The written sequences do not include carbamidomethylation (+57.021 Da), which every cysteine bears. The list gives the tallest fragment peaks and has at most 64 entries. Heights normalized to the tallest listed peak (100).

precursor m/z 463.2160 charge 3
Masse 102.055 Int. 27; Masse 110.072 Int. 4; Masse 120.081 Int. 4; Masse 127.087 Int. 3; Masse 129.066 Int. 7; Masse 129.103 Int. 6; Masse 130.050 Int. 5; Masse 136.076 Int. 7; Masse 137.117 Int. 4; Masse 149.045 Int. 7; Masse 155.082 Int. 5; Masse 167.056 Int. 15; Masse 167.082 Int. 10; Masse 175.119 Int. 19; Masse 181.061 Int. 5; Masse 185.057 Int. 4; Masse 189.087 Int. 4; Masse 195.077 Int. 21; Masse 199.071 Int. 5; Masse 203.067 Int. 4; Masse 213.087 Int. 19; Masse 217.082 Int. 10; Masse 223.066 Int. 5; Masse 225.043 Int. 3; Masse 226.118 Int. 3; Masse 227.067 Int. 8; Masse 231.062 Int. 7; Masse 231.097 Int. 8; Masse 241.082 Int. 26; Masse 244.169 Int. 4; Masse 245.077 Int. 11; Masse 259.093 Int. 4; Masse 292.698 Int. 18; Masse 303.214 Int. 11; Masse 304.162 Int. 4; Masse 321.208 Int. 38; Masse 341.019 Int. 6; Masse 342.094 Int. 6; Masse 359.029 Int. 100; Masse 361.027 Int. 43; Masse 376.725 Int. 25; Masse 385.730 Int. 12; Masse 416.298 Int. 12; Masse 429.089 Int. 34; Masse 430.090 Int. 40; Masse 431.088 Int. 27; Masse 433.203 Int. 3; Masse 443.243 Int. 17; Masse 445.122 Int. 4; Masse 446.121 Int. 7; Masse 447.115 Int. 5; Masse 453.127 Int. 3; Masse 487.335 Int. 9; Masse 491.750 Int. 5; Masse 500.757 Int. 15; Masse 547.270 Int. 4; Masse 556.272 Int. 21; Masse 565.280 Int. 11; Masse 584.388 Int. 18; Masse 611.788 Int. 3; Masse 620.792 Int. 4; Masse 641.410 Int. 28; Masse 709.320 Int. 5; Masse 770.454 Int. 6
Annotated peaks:
ion	m/z
a1	102.055
GP-CO internal	127.087
GP internal	155.082
y1	175.119
DD-CO internal	203.067
ED-CO internal	217.082
GPA internal	226.118
ED-H2O internal	227.067
DD internal	231.062
a2	231.097
b2-H2O	241.082
y4(2+)	244.169
ED internal	245.077
b2	259.093
y5(2+)	292.698
y2	303.214
y6(2+)	321.208
y7-H2O(2+)	376.725
y7(2+)	385.730
y3	416.298
y8(2+)	443.243
y4	487.335
y9-H2O(2+)	491.750
y9(2+)	500.757
y10-H2O(2+)	556.272
y10(2+)	565.280
y5	584.388
y11-H2O(2+)	620.792
y6	641.410
y7	770.454
Match: EEEDDEGPALKR
Certainty: firm
Other contenders: n/a
Chemical formula: C56H90N16O25 | Monoisotopic mass: 1386.6263 Da | Matched intensity: 47% | Organism: Homo sapiens | Neutral mass: 1386.626 Da

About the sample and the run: organism=Homo sapiens. Sample conditions: material: prostate tissue, formalin-fixed paraffin-embedded; method: Super-SILAC spike-in standard, SAX fractionation, Q Exactive; extract: whole cell protein extract, FASP digest. The spectra were recorded with HCD fragmentation.